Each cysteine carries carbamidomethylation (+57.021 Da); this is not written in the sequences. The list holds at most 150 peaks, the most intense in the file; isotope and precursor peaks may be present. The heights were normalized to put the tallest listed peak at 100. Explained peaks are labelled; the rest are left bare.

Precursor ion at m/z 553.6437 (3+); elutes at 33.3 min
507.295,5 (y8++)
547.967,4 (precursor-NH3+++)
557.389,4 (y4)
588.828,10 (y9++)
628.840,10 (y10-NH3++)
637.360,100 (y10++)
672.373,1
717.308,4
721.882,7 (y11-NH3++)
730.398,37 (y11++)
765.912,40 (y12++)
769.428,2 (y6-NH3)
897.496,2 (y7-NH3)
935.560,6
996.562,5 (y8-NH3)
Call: KAWPYVQNDLRLR
ID confidence: 0.99
Mods: none | Formula: C76H119N23O19 | Precursor error: +2.4 ppm | Share of listed intensity explained: 95% | Backbone bonds with an ion: 6 of 12 | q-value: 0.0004 | Measured neutral mass: 1657.909 Da

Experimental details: Species of origin: Arabidopsis thaliana. Conditions of this sample: strain: Col-0; time: 2.5 weeks growth; medium: soil, 16 hour photoperiod. The proteins underwent trypsin digestion. Tandem mass spectra were obtained on Q Exactive.